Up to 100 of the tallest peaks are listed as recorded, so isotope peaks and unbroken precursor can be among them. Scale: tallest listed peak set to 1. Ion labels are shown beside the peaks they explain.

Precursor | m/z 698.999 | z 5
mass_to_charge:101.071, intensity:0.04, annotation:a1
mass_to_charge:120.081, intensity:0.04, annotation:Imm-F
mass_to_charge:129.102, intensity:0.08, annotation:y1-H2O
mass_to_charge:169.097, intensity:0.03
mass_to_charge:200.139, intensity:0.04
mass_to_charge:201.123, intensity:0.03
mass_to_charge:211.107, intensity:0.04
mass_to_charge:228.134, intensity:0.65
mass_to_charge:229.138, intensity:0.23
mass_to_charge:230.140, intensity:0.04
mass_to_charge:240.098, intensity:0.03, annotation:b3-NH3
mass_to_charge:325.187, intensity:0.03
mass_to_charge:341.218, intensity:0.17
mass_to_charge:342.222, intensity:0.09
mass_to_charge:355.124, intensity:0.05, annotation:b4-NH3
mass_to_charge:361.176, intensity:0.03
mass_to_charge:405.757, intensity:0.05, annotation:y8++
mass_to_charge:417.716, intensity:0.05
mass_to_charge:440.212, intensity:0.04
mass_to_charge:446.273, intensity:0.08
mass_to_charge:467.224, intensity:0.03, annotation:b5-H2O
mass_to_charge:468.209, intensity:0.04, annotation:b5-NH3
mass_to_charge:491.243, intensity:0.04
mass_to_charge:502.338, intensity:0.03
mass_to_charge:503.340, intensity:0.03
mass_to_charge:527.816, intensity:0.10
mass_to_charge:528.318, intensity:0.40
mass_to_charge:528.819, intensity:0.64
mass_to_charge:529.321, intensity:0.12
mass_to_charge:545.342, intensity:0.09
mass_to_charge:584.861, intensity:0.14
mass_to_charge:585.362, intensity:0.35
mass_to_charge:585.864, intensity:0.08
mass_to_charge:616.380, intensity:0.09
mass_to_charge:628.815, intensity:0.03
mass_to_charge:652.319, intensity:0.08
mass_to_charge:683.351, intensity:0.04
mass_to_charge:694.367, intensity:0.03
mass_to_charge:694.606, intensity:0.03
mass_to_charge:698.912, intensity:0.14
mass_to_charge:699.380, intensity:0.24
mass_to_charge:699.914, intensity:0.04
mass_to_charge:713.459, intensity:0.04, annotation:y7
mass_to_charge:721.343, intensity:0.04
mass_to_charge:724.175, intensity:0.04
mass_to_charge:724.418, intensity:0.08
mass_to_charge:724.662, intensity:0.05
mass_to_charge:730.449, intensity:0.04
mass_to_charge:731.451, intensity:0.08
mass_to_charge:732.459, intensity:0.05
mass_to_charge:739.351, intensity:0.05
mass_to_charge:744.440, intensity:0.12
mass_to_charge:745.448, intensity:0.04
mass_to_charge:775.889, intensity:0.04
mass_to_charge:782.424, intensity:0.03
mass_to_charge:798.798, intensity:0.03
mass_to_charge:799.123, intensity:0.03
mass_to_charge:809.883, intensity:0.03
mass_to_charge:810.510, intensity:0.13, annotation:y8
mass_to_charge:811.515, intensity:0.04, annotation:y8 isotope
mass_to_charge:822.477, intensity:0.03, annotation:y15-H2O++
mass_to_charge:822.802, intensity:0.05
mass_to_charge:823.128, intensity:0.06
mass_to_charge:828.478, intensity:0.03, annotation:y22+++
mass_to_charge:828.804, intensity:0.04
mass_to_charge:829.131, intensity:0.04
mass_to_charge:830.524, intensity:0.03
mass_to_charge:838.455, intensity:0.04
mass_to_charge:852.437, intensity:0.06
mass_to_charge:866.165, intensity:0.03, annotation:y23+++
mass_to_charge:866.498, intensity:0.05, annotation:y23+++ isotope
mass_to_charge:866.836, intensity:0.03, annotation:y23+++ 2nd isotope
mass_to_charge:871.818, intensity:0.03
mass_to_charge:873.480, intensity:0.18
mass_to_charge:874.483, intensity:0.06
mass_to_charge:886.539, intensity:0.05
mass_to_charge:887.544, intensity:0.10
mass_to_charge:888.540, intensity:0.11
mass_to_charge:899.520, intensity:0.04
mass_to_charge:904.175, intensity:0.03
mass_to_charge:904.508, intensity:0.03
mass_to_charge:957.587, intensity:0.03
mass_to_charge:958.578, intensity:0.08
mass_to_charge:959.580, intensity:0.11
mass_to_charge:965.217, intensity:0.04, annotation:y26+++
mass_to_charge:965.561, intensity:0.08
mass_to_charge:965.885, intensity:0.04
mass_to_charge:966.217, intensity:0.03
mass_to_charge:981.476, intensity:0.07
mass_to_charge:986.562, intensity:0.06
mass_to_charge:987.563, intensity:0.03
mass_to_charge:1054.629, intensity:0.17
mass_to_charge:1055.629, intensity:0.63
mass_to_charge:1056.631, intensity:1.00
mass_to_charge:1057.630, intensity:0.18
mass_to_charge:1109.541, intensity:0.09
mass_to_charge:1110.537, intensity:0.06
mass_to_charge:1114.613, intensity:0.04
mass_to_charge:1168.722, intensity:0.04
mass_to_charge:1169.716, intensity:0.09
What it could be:
#1 QAGDLLPTVITVYKDKSFSFITKQPPGSVLLK	90%
PTMs: none
Elemental formula: C163H264N38O46
Backbone bonds with an ion: 5 of 31
Protein match: Large ribosomal subunit protein uL11 (rplK, B2UQY6)
Position in protein: 49-80
Organism: Akkermansia muciniphila
Order not shown by the fragments: Q1-L6, P7-V9, T11-Q24, P26-K32
Likely also present: HFNGPVSLEQIEQAVSLAR (3+, m/z 699.03): y4 446.273, y5 545.342, y6 616.380, b6 652.319, b7 739.351, y7 744.440, b8 852.437, y8 873.480, b9 981.476, y9 986.562, b10 1109.541

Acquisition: The sample derives from Akkermansia muciniphila ATCC BAA-835. Protease used: trypsin. Spectra from Orbitrap Exploris 480, fragmentation method HCD.